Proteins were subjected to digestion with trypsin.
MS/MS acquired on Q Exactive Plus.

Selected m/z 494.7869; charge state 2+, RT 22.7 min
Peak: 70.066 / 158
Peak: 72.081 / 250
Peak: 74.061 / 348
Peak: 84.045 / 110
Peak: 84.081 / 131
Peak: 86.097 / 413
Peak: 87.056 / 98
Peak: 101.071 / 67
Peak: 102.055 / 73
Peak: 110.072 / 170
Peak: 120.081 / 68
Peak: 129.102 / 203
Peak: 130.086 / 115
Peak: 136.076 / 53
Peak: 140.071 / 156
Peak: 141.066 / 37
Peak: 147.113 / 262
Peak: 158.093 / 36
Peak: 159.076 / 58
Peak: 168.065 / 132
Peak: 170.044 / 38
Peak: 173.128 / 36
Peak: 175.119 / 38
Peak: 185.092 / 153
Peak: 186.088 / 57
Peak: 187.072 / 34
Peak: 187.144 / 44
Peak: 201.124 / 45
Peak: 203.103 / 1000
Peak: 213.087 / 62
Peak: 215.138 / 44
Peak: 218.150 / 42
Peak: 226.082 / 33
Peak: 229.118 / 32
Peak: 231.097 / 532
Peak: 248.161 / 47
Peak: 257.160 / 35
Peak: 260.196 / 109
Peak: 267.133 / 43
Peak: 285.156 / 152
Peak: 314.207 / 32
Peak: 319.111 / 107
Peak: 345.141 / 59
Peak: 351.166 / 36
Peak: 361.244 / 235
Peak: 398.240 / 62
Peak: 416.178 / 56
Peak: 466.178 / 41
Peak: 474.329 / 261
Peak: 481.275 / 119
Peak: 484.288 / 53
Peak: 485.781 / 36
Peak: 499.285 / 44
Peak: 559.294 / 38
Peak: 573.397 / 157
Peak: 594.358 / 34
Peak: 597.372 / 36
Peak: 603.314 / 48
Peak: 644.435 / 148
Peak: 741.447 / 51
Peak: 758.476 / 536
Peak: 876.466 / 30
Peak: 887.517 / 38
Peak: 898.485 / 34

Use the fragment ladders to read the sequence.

The precursor's neutral mass is 987.559 Da, given m/z 494.7869 and charge 2+.

For the y series, read from the C-terminus and start from water plus a proton (19.018):
y1 147.113: +128.095 = K
y2 260.196: +113.083 = L/I
y3 361.244: +101.048 = T
y4 474.329: +113.085 = L/I
y5 573.397: +99.068 = V
y6 644.435: +71.038 = A
y7 758.476: +114.041 = N
y8 887.517: +129.041 = E
Interval from the last y ion to the full peptide (MH+): 101.05 = T

b ions: N-terminus first, starting mass one proton (1.007):
b2 231.097: +230.090 = possibly E + T, or M + V (order not shown)
b3 345.141: +114.044 = N
b4 416.178: +71.037 = A

Match: TENAVITIK, calculated mass 987.560 Da. The steps do not tell L from I, so the letters chosen there are not shown by the ladders.

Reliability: 99%
Labelled peaks:
mz,ion
147.113,y1
260.196,y2
361.244,y3
474.329,y4
573.397,y5
644.435,y6
758.476,y7
887.517,y8
231.097,b2
345.141,b3
416.178,b4
129.102,y1-H2O
130.086,y1-NH3
314.207,y6-NH3^2
741.447,y7-NH3
213.087,b2-H2O
74.061,a1
203.103,a2
485.781,prec-H2O^2
158.093,int. NA-CO
186.088,int. NA
187.144,int. IT-CO
215.138,int. IT
285.156,int. NAV
398.240,int. NAVI
72.081,imm V
84.045,imm E-H2O
84.081,imm K-NH3
86.097,imm L/I
87.056,imm N
102.055,imm E